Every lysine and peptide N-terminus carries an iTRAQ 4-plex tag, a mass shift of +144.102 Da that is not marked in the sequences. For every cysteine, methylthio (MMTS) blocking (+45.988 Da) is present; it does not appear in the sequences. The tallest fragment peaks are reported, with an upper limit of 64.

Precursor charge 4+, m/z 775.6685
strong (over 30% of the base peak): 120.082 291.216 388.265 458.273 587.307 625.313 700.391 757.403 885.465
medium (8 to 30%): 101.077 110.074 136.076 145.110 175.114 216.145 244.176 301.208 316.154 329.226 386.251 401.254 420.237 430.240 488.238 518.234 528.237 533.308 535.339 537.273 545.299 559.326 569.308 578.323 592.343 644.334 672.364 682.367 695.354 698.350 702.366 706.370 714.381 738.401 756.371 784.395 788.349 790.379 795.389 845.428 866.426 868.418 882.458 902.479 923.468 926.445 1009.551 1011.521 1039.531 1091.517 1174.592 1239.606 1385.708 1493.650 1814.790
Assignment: AIEELGQQTLAIFRHEEGVAEVFPK 90%
PTMs: only the fixed ones; Molecular formula: C135[13C]6H223N35[15N]2O41; Theoretical neutral mass: 3098.6644 Da; Error: -6.3 ppm; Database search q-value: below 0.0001; Protein match: Aspartate-semialdehyde dehydrogenase (asd, A0A2W1K020); Protein's organism: Acidithiobacillus ferrooxidans; Precursor neutral mass: 3098.645 Da; Stretches of unproven order: Q8-R14, H15-V22
Peak annotations:
- immonium H, 110.074
- immonium F, 120.082
- intact tag, 145.110
- b1, 216.145
- y1, 291.216
- b2, 329.226
- y2, 388.265
- b3, 458.273
- y3, 535.339
- b4-H2O, 569.308
- b4, 587.307
- b5, 700.391
- b6, 757.403
- b7, 885.465
- y11, 1385.708

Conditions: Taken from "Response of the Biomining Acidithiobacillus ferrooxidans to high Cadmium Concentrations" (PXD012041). The biological source of the sample is Acidithiobacillus ferrooxidans ATCC 53993. Experimental condition: strain: ATCC 53993; material: cells; itraq mix: control (114), adapted to 100 mM CdSO4 (115), 60 min shock in 75 mM CdSO4 (116). The protease used was trypsin. These spectra were measured on TripleTOF 5600.